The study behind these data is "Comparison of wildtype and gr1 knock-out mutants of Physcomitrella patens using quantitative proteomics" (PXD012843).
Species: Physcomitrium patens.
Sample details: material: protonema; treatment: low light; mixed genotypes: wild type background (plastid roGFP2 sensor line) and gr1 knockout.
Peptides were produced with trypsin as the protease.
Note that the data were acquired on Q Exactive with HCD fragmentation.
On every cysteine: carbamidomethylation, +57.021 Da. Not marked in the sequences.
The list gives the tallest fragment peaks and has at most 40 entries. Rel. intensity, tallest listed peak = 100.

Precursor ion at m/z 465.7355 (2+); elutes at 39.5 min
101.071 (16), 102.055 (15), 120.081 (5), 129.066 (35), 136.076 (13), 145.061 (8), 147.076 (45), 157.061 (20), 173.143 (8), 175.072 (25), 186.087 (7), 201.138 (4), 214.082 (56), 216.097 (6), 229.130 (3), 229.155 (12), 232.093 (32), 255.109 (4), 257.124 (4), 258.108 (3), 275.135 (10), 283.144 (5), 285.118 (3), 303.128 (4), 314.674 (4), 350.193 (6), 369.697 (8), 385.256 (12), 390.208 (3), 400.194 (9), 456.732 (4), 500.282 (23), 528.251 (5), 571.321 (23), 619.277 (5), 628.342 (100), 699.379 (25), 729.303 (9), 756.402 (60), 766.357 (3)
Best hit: SSGAGADRPL (0.99)
PTMs: none
Formula: C37H63N13O15
Calculated mass: 929.4567 Da
Mass error: -0.2 ppm
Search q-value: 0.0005
Observed mass: 929.456 Da
Residues the ladder does not order: P9-L10
Explained peaks: 229.155 = y2 | 385.256 = y3 | 500.282 = y4 | 571.321 = y5 | 628.342 = y6 | 314.674 = y6++ | 699.379 = y7 | 350.193 = y7++ | 756.402 = y8 | 175.072 = b2 | 232.093 = b3 | 303.128 = b4 | 369.697 = y8-H2O++ | 157.061 = b2-H2O | 214.082 = b3-H2O | 285.118 = b4-H2O | 147.076 = a2 | 275.135 = a4 | 456.732 = prec-H2O++ | 101.071 = GA-CO internal | 129.066 = GA internal | 145.061 = SG internal | 186.087 = GAG internal | 216.097 = SGA internal | 257.124 = GAGA internal | 400.194 = GADR internal